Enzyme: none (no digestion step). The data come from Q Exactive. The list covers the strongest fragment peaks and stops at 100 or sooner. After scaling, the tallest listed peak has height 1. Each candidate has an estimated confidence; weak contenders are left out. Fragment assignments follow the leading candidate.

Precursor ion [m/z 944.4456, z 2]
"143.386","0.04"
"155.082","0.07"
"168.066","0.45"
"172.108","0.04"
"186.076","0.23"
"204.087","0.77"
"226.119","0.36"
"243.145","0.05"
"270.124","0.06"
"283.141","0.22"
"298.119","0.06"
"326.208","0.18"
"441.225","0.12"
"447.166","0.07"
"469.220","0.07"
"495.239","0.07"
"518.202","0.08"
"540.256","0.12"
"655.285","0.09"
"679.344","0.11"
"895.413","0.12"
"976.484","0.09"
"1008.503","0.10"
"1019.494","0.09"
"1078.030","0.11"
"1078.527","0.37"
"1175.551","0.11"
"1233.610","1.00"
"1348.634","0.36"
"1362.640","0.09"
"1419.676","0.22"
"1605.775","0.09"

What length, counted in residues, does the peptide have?
Residue count: 17.

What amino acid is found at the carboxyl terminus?
K, lysine.

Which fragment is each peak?
679.344 → y6+
895.413 → y8+ +SE
1008.503 → y9+ +I
1233.610 → y11+ +PQ
1348.634 → y12+ +D
1419.676 → y13+ +A
155.082 → b2+ +GP
283.141 → b3+ +Q
469.220 → b4+ +W
540.256 → b5+ +A
655.285 → b6+ +D
441.225 → a4+
226.119 → PQ internal

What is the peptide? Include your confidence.
GPQWADPQISESNFSPK - near certain, 99%

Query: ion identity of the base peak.
The ion observed at m/z 1233.610 is y11+. It represents the last 11 residues (PQISESNFSPK), charge 1+.

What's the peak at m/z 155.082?
Assignment for m/z 155.082: b2+, i.e. the first 2 residues (GP), charge 1+.